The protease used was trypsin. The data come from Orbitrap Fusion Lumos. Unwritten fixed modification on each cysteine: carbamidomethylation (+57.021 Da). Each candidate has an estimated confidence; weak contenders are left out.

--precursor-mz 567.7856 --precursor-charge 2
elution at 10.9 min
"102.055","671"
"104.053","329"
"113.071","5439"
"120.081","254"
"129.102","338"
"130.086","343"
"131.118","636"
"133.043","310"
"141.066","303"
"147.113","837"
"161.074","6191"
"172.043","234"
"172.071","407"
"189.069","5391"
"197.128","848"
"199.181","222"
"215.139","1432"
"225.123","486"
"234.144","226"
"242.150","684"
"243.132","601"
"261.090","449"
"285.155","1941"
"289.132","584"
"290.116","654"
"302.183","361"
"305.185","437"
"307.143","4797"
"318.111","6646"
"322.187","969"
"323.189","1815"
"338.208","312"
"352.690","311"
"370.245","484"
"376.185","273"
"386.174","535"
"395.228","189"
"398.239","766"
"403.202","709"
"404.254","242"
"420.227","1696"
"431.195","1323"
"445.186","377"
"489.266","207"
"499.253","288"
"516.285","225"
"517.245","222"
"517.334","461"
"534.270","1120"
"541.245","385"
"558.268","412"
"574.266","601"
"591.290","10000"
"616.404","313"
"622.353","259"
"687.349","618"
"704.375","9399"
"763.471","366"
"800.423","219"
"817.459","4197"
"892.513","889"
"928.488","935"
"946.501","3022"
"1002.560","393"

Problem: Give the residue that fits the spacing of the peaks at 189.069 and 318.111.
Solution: A difference of 129.042 is observed; it matches glutamate (E), residue mass 129.043.

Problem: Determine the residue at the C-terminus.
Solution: Lysine (K).

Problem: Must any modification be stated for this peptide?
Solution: Negative.

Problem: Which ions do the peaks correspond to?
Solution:
* 147.113 = y1
* 307.143 = y2
* 420.227 = y3
* 534.270 = y4
* 591.290 = y5
* 704.375 = y6
* 352.690 = y6(2+)
* 817.459 = y7
* 946.501 = y8
* 189.069 = b2
* 318.111 = b3
* 431.195 = b4
* 129.102 = y1-H2O
* 130.086 = y1-NH3
* 289.132 = y2-H2O
* 403.202 = y3-NH3
* 517.245 = y4-NH3
* 574.266 = y5-NH3
* 687.349 = y6-NH3
* 928.488 = y8-H2O
* 161.074 = a2
* 290.116 = a3
* 172.071 = int GN
* 215.139 = int EI-CO
* 225.123 = int EI-H2O
* 243.132 = int EI
* 261.090 = int ME
* 285.155 = int LGN
* 398.239 = int ILGN
* 445.186 = int GNLC
* 102.055 = Imm-E
* 104.053 = Imm-M
* 133.043 = Imm-C(cam)

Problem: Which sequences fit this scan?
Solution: GMEILGNLCK, very high, 99%

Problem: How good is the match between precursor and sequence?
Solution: The m/z should be 567.7859 in theory, so the error is -0.6 ppm.

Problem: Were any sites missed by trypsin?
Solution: No, none.

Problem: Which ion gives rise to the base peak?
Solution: m/z 591.290 is due to y5, that is, the last 5 residues (GNLCK), charge 1+.